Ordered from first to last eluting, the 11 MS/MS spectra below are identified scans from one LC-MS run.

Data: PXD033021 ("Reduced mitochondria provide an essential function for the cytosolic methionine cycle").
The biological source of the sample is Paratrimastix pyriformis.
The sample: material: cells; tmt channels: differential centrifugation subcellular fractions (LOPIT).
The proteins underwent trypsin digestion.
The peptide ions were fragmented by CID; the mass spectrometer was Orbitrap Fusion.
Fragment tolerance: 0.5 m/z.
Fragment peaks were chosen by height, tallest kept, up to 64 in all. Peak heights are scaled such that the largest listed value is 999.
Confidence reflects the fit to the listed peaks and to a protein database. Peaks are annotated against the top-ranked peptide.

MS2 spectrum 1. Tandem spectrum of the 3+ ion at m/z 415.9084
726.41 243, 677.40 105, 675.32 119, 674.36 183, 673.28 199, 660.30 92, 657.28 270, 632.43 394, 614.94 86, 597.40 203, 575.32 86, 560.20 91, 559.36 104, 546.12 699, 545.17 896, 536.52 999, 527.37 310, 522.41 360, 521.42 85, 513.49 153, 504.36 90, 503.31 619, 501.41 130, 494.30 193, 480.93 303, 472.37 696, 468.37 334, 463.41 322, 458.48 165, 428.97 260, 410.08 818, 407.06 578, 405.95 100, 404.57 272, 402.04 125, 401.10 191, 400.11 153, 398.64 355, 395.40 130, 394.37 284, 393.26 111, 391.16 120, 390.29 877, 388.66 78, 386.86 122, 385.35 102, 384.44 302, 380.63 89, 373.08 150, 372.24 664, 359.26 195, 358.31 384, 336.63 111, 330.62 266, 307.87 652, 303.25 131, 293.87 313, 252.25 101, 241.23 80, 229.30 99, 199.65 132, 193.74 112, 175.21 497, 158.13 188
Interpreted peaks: 175.21 y1 | 303.25 y2 | 390.29 y3 | 503.31 y4 | 252.25 y4^2 | 632.43 y5 | 193.74 b1^2 | 372.24 b4^2 | 428.97 b5^2 | 472.37 b6^2 | 536.52 b7^2 | 158.13 y1-NH3 | 597.40 b3-NH3 | 358.31 a1 | 410.08 precursor-H2O^3 | 391.16 y3+i | 504.36 y4+i
Call: [+229.1629]-RVEELSQR - near certain, 99%

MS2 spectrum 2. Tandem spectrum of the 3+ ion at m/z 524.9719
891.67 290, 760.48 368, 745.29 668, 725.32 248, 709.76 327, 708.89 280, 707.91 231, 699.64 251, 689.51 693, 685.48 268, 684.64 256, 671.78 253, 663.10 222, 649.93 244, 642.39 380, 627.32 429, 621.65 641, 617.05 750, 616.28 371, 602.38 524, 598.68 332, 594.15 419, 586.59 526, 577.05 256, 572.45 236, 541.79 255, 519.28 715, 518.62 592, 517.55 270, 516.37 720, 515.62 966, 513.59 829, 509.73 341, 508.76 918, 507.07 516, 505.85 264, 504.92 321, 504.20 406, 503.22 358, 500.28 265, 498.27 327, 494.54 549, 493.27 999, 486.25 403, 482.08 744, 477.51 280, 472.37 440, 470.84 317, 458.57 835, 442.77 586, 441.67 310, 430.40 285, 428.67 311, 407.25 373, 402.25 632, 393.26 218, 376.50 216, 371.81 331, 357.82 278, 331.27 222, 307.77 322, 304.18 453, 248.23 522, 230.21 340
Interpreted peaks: 331.27 y3 | 402.25 y4 | 515.62 y5 | 602.38 y6 | 689.51 y7 | 760.48 y8 | 307.77 b3^2 | 442.77 b7^2 | 486.25 b8^2 | 671.78 b12^2 | 477.51 b8-H2O^2 | 586.59 b10^2 or a3 | 519.28 precursor-H2O^3
Call: [+229.1629]-RVEGAAASSIAVGR - near certain, 99%

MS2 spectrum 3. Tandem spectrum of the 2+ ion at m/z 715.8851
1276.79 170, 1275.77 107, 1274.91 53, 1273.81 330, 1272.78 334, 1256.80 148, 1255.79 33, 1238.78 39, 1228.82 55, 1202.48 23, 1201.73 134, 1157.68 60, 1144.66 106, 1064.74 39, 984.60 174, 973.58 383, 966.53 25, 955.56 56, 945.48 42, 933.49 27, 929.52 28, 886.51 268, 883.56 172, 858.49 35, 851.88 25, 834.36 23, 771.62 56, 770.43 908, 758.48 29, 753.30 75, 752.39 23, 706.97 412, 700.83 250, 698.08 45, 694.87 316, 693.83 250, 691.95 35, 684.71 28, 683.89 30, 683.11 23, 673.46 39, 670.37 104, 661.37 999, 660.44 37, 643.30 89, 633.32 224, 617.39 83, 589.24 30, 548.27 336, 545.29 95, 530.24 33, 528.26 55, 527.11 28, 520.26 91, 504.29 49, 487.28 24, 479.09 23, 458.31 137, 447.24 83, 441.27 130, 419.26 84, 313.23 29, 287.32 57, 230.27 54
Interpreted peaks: 458.31 y4 | 545.29 y5 | 673.46 y6 | 770.43 y7 | 883.56 y8 | 984.60 y9 | 1144.66 y10 | 287.32 b1 | 447.24 b2 | 548.27 b3 | 661.37 b4 | 758.48 b5 | 886.51 b6 | 973.58 b7 | 1157.68 b9 | 1256.80 b10 | 441.27 y4-NH3 | 528.26 y5-NH3 | 752.39 y7-H2O | 966.53 y9-H2O | 530.24 b3-H2O | 643.30 b4-H2O | 955.56 b7-H2O | 1238.78 b10-H2O | 419.26 a2 | 520.26 a3 | 633.32 a4 | 858.49 a6 | 706.97 precursor-H2O^2 | 771.62 y7+i
Call: [+229.1629]-GC[+57.0215]TLPQSPSVR - near certain, 99%

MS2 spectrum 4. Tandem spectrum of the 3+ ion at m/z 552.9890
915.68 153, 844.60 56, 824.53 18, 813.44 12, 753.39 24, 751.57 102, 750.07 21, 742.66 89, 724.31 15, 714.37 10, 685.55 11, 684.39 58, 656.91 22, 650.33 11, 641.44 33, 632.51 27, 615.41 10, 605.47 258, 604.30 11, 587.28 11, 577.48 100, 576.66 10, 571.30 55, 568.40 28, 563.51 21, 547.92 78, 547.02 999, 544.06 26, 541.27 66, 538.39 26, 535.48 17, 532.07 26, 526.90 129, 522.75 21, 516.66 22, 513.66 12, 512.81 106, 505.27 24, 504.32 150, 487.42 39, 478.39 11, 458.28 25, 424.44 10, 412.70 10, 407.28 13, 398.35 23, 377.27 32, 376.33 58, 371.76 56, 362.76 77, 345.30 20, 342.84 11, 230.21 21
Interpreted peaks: 376.33 y1 | 504.32 y2 | 605.47 y3 | 742.66 y4 | 371.76 y4^2 | 544.06 y7^2 | 656.91 y9^2 | 571.30 b3 | 684.39 b4 | 844.60 b5 | 915.68 b6 | 526.90 b7^2 | 577.48 b8^2 | 641.44 b9^2 | 547.02 precursor-H2O^3 | 505.27 y2+i | 685.55 b4+i
Call: [+229.1629]-DLILC[+57.0215]AHTQK[+229.1629] - near certain, 99%

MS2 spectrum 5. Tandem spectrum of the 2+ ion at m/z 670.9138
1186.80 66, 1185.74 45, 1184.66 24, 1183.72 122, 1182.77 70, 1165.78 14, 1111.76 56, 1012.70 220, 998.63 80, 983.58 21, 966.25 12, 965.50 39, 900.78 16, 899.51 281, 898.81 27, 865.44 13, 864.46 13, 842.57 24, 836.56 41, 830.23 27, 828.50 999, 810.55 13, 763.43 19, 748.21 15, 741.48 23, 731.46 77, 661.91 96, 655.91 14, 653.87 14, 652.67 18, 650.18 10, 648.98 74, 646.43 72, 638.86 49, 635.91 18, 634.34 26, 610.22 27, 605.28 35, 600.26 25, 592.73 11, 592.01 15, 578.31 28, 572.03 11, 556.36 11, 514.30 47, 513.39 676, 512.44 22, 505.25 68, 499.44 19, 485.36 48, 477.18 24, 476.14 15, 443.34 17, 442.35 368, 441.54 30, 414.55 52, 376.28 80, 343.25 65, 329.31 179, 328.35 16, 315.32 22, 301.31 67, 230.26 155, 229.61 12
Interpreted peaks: 376.28 y1 | 578.31 y3 | 741.48 y4 | 842.57 y5 | 899.51 y6 | 998.63 y7 | 343.25 b1 | 442.35 b2 | 600.26 b4 | 763.43 b5 | 864.46 b6 | 965.50 b7 | 315.32 a1 | 836.56 a6 | 661.91 precursor-H2O^2 | 443.34 b2+i
Call: [+229.1629]-LVGTYTTK[+229.1629] - near certain, 99%

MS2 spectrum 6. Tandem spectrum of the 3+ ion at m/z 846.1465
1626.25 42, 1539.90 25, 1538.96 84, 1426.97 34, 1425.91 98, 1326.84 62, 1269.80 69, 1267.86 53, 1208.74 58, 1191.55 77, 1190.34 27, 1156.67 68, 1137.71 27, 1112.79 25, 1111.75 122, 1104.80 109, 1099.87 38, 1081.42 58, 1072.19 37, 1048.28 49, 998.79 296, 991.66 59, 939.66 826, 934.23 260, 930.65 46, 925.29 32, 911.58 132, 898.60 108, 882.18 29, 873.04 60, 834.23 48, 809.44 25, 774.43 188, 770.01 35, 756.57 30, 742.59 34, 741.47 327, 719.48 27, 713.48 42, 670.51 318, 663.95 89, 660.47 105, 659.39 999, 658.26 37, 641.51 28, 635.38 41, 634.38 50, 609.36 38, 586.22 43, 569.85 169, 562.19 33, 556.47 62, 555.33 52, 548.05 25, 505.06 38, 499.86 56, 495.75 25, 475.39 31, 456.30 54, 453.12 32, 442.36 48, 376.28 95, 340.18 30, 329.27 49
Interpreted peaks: 376.28 y1 | 475.39 y2 | 659.39 y4 | 774.43 y5 | 911.58 y6 | 456.30 y6^2 | 1111.75 y8 | 556.47 y8^2 | 1267.86 y10 | 634.38 y10^2 | 719.48 y12^2 | 898.60 y15^2 | 934.23 y16^2 | 991.66 y17^2 | 1048.28 y18^2 | 1104.80 y19^2 | 329.27 b1 | 442.36 b2 | 555.33 b3 | 670.51 b4 | 741.47 b5 | 1156.67 b9 | 1269.80 b10 | 1326.84 b11 | 663.95 b11^2 | 1425.91 b12 | 882.18 b15^2 | 939.66 b16^2 | 641.51 y4-H2O | 756.57 y5-H2O | 873.04 b15-H2O^2 | 930.65 b16-H2O^2 | 1072.19 b19-H2O^2 | 998.79 y7 or b7 | 1538.96 y13 or b13 | 660.47 y4+i | 742.59 b5+i | 1112.79 y8+i | 1426.97 b12+i
Call: [+229.1629]-VLLDAPC[+57.0215]TGLGVISHDPSVK[+229.1629] - near certain, 99%

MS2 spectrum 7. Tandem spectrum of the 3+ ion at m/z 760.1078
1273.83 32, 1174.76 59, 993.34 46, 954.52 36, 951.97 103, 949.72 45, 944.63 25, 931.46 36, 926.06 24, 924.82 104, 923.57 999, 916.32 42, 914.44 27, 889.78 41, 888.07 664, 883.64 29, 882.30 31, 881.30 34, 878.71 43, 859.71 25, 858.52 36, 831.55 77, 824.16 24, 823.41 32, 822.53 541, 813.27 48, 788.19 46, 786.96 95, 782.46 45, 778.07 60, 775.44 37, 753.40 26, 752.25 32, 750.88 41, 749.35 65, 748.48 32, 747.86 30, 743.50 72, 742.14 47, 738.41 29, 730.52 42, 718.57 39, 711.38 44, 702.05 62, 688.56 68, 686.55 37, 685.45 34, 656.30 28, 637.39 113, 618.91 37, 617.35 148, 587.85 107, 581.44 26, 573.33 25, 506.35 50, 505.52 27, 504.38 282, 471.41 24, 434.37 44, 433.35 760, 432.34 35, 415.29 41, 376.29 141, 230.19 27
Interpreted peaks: 376.29 y1 | 433.35 y2 | 504.38 y3 | 617.35 y4 | 688.56 y5 | 775.44 y6 | 506.35 b9^2 | 1174.76 b10 | 587.85 b10^2 | 1273.83 b11 | 637.39 b11^2 | 702.05 b12^2 | 831.55 b15^2 | 888.07 b16^2 | 923.57 b17^2 | 951.97 b18^2 | 415.29 y2-H2O | 743.50 b13-H2O^2 | 786.96 b14-H2O^2 | 822.53 b15-H2O^2 | 685.45 a5 | 434.37 y2+i | 505.52 y3+i
Call: [+229.1629]-LVAAEGLAGYVETSALAGK[+229.1629] - near certain, 99%

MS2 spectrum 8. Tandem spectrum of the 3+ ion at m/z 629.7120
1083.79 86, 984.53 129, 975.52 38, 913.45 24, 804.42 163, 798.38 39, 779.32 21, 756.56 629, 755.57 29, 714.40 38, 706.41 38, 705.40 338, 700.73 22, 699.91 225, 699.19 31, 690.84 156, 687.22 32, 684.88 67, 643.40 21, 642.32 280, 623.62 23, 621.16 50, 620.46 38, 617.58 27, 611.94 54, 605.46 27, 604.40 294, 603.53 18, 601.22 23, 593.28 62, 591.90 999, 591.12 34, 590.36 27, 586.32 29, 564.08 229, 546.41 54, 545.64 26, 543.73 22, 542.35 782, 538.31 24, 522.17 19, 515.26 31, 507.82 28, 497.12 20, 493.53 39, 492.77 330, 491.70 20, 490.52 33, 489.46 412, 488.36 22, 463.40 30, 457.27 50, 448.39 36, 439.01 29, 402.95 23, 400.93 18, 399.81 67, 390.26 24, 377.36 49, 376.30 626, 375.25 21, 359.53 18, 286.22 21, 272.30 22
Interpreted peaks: 376.30 y1 | 489.46 y2 | 604.40 y3 | 705.40 y4 | 804.42 y5 | 515.26 b3 | 798.38 b6 | 913.45 b7 | 457.27 b7^2 | 984.53 b8 | 492.77 b8^2 | 1083.79 b9 | 542.35 b9^2 | 591.90 b10^2 | 642.32 b11^2 | 699.91 b12^2 | 756.56 b13^2 | 690.84 b12-H2O^2 | 377.36 y1+i | 490.52 y2+i | 605.46 y3+i | 706.41 y4+i
Call: [+229.1629]-GIDLAVDAVVTDLK[+229.1629] - near certain, 99%

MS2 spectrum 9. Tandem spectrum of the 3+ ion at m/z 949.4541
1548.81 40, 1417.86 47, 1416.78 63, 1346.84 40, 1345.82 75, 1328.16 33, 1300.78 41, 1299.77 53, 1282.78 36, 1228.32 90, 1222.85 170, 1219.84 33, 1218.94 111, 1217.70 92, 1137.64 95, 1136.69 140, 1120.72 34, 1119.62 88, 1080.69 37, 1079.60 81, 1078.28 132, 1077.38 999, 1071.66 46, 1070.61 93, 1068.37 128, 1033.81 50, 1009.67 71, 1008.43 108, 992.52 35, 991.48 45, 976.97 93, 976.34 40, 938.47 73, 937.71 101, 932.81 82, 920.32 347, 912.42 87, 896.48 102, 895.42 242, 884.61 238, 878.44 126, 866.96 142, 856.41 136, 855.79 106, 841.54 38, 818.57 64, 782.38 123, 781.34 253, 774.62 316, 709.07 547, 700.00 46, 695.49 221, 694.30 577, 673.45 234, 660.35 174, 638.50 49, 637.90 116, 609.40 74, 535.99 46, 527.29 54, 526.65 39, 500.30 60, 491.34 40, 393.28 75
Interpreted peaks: 393.28 y3 | 694.30 y6 | 781.34 y7 | 895.42 y8 | 1008.43 y9 | 1079.60 y10 | 1136.69 y11 | 500.30 b3 | 841.54 b6 | 912.42 b7 | 1070.61 b9 | 1217.70 b10 | 637.90 b11^2 | 673.45 b12^2 | 1416.78 b13 | 709.07 b13^2 | 774.62 b14^2 | 855.79 b15^2 | 884.61 b16^2 | 920.32 b17^2 | 976.97 b18^2 | 1077.38 b20^2 | 878.44 y8-NH3 | 991.48 y9-NH3 | 700.00 b13-H2O^2 | 1068.37 y21^2 or b20-H2O^2 | 695.49 y6+i | 782.38 y7+i | 896.48 y8+i | 992.52 y9-NH3+i | 1071.66 b9+i | 1080.69 y10+i | 1137.64 y11+i | 1417.86 b13+i
Call: [+229.1629]-GVNPDEASAFGAAMYGALNSPGFSMR - near certain, 99%

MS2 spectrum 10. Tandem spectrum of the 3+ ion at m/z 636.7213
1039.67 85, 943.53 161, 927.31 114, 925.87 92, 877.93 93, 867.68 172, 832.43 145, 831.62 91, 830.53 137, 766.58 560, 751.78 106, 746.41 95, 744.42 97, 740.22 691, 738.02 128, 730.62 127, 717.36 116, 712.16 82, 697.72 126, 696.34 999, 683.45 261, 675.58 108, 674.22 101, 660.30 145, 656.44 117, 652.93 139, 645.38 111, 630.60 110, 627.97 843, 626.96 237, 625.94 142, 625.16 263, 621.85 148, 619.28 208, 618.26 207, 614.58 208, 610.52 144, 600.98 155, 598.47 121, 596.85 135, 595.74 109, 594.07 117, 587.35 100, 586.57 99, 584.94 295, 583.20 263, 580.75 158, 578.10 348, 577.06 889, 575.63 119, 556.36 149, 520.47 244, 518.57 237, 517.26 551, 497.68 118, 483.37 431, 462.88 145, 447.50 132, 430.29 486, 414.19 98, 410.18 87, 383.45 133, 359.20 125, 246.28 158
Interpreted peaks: 246.28 y2 | 359.20 y3 | 430.29 y4 | 517.26 y5 | 943.53 y9 | 584.94 y12^2 | 414.19 b2 | 683.45 b5 | 483.37 b9^2 | 696.34 b13^2 | 740.22 b14^2 | 867.68 b17^2 | 766.58 b15-H2O^2
Call: [+229.1629]-LAVVAGPGAAELLSALAR - near certain, 99%

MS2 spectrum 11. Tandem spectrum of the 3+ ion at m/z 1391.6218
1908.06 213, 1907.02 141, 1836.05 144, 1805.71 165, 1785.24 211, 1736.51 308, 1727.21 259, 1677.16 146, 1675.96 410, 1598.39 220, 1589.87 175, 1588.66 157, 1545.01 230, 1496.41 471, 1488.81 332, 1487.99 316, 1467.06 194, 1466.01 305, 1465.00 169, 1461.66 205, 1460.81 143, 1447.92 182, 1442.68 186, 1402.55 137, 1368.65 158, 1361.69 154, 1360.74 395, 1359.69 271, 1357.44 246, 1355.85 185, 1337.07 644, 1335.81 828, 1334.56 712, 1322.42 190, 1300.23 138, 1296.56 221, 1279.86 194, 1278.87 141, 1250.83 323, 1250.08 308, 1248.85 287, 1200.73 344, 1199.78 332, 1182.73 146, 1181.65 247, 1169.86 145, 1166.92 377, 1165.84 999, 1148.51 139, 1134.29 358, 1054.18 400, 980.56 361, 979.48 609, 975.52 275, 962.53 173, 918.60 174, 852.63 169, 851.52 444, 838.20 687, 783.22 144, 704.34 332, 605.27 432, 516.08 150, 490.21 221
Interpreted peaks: 490.21 y2 | 605.27 y3 | 704.34 y4 | 851.52 y5 | 979.48 y6 | 1165.84 y7 | 1278.87 y8 | 1335.81 y9 | 1465.00 y10 | 838.20 y12^2 | 1054.18 y16^2 | 1134.29 y17^2 | 1248.85 y19^2 | 1357.44 y21^2 | 1487.99 y23^2 | 783.22 b6 | 1199.78 b10 | 1359.69 b11 | 1460.81 b12 | 1805.71 b15 | 1907.02 b16 | 1169.86 b20^2 | 1250.08 b21^2 | 1785.24 b30^2 | 962.53 y6-NH3 | 1181.65 b10-H2O | 1442.68 b12-H2O | 1588.66 b27-H2O^2 | 1447.92 b25^2 or y10-NH3 | 852.63 y5+i | 980.56 y6+i | 1166.92 y7+i | 1182.73 b10-H2O+i
Call: [+42.0106]-MDFPHIDTSLC[+57.0215]TGC[+57.0215]QTC[+57.0215]GTNC[+57.0215]PIEGLWQFVDNK[+229.1629] - near certain, 99%